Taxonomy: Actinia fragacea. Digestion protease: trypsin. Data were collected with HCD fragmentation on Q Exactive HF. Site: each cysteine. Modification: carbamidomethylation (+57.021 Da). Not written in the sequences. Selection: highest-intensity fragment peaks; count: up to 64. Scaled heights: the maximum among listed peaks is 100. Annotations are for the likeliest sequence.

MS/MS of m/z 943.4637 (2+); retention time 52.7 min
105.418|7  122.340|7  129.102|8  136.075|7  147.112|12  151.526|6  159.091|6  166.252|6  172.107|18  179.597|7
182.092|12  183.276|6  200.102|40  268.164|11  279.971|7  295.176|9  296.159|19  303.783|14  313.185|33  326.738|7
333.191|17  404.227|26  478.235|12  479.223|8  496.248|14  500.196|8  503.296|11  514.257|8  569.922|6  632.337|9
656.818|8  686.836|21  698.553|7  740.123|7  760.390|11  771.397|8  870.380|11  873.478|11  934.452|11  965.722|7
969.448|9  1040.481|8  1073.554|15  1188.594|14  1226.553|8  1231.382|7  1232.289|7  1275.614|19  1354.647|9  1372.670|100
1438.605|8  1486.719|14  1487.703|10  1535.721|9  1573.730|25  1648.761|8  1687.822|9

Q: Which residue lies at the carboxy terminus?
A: K, lysine.

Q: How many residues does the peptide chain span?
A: 17 residues.

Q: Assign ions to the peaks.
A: y1 (147.112); y2 (333.191); y3 (404.227); y4 (503.296); y5 (632.337); y6 (760.390); y7 (873.478); y9 (1073.554); y10 (1188.594); y11 (1275.614); y12 (1372.670); y12 2+ (686.836); y13 (1486.719); y14 (1573.730); b2 (200.102); b3 (313.185); b5 (514.257); y1-H2O (129.102); y12-H2O (1354.647); b2-H2O (182.092); b3-H2O (295.176); b3-NH3 (296.159); b5-H2O (496.248); b15-H2O (1535.721); a2 (172.107); p-H2O 2+ (934.452); int(PSDEA) (500.196); imm W (159.091)

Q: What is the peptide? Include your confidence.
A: QAISNPSDEALQEVAWK (almost certain)

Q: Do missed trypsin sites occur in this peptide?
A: Missed sites: 0.

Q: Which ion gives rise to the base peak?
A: The signal at m/z 1372.670 is annotated y12: the last 12 residues (PSDEALQEVAWK), charge 1+.

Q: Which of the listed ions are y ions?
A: y1, y2, y3, y4, y5, y6, y7, y9, y10, y11, y12, y13 and y14.